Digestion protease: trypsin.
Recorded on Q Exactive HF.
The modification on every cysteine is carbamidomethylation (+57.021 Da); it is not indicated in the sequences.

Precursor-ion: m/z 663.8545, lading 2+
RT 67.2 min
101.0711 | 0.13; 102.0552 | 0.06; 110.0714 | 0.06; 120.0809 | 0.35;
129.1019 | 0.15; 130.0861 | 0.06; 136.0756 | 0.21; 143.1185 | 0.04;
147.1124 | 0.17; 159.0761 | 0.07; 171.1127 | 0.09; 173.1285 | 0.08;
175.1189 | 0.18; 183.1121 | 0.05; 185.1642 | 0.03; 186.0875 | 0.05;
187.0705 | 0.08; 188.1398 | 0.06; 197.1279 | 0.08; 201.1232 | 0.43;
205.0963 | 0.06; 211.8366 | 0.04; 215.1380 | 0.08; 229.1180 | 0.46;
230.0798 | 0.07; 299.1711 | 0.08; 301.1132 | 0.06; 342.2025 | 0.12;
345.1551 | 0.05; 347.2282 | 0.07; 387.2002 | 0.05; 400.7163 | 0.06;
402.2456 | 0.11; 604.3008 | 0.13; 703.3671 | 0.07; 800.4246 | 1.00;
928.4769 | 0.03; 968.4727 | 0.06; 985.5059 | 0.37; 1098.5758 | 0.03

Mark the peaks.
175.12 -> y1, 402.25 -> y3, 604.30 -> y5, 703.37 -> y6, 800.42 -> y7, 400.72 -> y7++, 928.48 -> y8, 985.51 -> y9, 229.12 -> b2, 342.20 -> b3, 968.47 -> y9-NH3, 201.12 -> a2, 143.12 -> int IG-CO, 171.11 -> int IG, 186.09 -> int GQ, 197.13 -> int PV, 230.08 -> int DN, 299.17 -> int IGQ, 101.07 -> imm(Q)

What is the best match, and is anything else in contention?
DLIGQPVSDNIR
Confidence in the match: 99%

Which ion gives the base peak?
You are looking at y7 at m/z 800.4246, which corresponds to the last 7 residues (PVSDNIR), charge 1+.

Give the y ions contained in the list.
y1, y3, y5, y6, y7, y8 and y9.

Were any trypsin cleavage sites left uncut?
No, none.

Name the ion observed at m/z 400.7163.
Peak at m/z 400.7163, assigned y7++: the last 7 residues (PVSDNIR), charge 2+.